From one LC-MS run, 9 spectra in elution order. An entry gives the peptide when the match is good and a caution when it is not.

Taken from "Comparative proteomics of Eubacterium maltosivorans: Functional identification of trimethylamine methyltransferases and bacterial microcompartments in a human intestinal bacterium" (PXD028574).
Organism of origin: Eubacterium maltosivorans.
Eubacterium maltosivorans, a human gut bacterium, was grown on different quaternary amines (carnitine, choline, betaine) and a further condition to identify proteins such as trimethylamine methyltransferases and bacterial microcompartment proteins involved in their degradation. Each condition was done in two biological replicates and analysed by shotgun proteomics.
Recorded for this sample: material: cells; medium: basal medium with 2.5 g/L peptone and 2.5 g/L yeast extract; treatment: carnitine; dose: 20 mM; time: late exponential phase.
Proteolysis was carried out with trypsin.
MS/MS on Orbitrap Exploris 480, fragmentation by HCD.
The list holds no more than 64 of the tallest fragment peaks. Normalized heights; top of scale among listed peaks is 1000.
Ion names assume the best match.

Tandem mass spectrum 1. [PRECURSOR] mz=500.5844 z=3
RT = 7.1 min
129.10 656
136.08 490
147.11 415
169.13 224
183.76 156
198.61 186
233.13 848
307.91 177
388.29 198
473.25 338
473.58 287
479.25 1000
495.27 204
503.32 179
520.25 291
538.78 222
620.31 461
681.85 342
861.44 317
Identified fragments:
ion	m/z
y1	147.11
y3	388.29
y4	503.32
y7	861.44
y8(2+)	495.27
y9(2+)	538.78
y10(2+)	620.31
y1-H2O	129.10
a2	233.13
parent-CH4SO(3+)	479.25
imm Y	136.08
Peptide: M[Oxidation]LYSKDDQDKLK (prob. 0.99)

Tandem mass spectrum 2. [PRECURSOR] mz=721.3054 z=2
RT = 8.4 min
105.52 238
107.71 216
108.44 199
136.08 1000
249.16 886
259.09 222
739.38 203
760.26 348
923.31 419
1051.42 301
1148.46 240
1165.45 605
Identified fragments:
ion	m/z
y7	760.26
y8	923.31
y9	1051.42
y10	1165.45
b6	739.38
y2-H2O	259.09
b10-NH3	1148.46
a2	249.16
imm Y	136.08
Peptide: YLNKYGHEGCEE (prob. 0.90)

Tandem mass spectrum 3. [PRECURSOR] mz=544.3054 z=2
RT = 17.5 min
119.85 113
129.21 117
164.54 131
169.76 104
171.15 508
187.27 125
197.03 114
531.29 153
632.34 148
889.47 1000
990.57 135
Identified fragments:
ion	m/z
y4	531.29
y8	889.47
a2	171.15
Peptide: VVGTSLENIR (prob. 0.60)

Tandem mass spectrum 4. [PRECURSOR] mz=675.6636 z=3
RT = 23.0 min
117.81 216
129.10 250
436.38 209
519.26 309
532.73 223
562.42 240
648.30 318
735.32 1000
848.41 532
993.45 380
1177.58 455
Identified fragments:
ion	m/z
y4	519.26
y5	648.30
y6	735.32
y7	848.41
b9	993.45
b11	1177.58
Peptide: KYEGLDGTELAISESQER (prob. 0.90)

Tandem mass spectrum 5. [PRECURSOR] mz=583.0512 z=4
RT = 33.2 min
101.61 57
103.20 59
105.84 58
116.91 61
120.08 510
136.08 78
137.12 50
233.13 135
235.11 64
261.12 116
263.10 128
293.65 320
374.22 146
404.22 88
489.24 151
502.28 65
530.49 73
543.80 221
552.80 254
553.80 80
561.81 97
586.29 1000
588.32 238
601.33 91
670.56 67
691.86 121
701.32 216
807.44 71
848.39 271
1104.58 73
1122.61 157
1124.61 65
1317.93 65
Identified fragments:
ion	m/z
y3	374.22
y4	489.24
y5	586.29
y5(2+)	293.65
y6	701.32
y7	848.39
b7	807.44
b7(2+)	404.22
b10	1122.61
b10(2+)	561.81
b12(2+)	691.86
b9-H2O(2+)	502.28
b10-H2O(2+)	552.80
b11-H2O(2+)	601.33
int(PY-CO)	233.13
int(FD-CO)	235.11
int(PY)	261.12
int(FD)	263.10
imm F	120.08
imm Y	136.08
Peptide: KAHELDLLTTPYVFDPDQAR (prob. 0.90)

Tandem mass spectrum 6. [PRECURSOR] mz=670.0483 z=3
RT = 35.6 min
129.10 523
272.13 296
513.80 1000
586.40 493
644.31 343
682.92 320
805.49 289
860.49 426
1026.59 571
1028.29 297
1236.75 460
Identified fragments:
ion	m/z
y5	586.40
y9	1026.59
y9(2+)	513.80
y11	1236.75
y12(2+)	682.92
b3	272.13
b6	644.31
y15-NH3(2+)	860.49
Peptide: DGVQLMKPIPDLDGLLKR (prob. 0.90)

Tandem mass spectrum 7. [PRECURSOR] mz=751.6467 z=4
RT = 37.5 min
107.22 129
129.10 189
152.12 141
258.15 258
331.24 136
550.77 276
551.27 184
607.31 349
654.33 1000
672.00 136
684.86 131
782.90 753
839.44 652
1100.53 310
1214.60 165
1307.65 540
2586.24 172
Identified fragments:
ion	m/z
y12	1307.65
y12(2+)	654.33
y15(2+)	782.90
y16(2+)	839.44
b11	1100.53
b11(2+)	550.77
b12(2+)	607.31
y1-H2O	129.10
int(IGS)	258.15
Peptide: MAEGIKGEGLNLIIGSIPYSDKDIGDAVK (prob. 0.60)

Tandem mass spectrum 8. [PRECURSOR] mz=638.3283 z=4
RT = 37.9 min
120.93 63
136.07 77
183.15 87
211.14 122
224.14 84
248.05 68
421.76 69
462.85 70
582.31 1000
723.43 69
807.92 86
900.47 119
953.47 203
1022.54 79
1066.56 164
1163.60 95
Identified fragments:
ion	m/z
y14(2+)	807.92
y16(2+)	900.47
y18(2+)	1022.54
b10	1163.60
imm Y	136.07
Peptide: LTYEMIGQINSHMSVLEDITKK (prob. 0.60)

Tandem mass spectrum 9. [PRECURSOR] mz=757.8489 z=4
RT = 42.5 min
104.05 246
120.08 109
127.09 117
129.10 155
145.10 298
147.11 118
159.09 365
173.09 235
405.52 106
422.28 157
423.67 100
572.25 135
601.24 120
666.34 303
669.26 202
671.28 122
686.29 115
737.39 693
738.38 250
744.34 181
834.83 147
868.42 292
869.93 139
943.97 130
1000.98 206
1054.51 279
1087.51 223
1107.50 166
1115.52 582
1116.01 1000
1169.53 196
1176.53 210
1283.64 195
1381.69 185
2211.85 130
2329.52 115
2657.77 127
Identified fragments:
ion	m/z
y1	147.11
y3	422.28
y5	666.34
y6	737.39
y7	868.42
y8	1054.51
y9	1169.53
y11	1381.69
y14(2+)	869.93
y16(2+)	1000.98
y19(2+)	1115.52
b2	173.09
b6	572.25
b7	686.29
y1-H2O	129.10
b7-NH3	669.26
a2	145.10
imm M	104.05
imm F	120.08
imm W	159.09
Peptide: ATNGNNNLGGDDFDNKVIDWMADEFKK (prob. 0.99)